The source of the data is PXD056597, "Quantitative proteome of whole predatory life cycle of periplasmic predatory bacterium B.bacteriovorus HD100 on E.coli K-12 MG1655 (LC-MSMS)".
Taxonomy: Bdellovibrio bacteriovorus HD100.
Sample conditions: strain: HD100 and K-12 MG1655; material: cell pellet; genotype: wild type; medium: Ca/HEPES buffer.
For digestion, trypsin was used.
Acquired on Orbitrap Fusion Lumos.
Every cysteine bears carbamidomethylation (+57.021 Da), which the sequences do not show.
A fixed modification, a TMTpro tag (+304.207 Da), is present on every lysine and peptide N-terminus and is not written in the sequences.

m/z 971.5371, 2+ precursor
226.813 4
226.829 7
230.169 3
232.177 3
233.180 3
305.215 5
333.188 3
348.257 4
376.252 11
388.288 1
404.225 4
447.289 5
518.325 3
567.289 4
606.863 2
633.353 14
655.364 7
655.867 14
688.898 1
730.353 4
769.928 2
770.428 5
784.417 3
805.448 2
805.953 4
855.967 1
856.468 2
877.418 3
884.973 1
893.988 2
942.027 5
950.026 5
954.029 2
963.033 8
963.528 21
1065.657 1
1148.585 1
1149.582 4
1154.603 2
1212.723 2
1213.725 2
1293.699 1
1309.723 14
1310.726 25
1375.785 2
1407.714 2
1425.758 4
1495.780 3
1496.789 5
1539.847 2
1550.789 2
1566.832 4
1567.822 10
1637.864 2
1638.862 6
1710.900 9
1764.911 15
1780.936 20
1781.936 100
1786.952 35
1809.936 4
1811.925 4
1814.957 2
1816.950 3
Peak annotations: cleaved tag (305.215); y3 (333.188); a1 (348.257); b1 (376.252); y4 (404.225); b2 (447.289); b3 (518.325); y5 (567.289); b6++ (606.863); b4 (633.353); y8++ (655.364); y6 (730.353); b8++ (769.928); b9++ (805.448); b10++ (855.967); b10++ M+1 (856.468); y7 (877.418); precursor-NH3++ (963.033); b5 (1065.657); b6 (1212.723); b6 M+1 (1213.725); y8 (1309.723); b7 (1375.785); y9-NH3 (1407.714); y10 (1495.780); y11 (1566.832)
Putative peptide: AAADKFYYATGR
Match probability: 99%
Other candidates: n/a
PTMs: only the fixed ones
Elemental formula: C77[13C]14H138N18[15N]4O24
Monoisotopic mass: 1941.0605 Da
Error: -0.5 ppm
Share of listed intensity explained: 25%
Bond coverage: 10 of 11
Organism: Bdellovibrio bacteriovorus
Order not fixed by the main ion series: G11-R12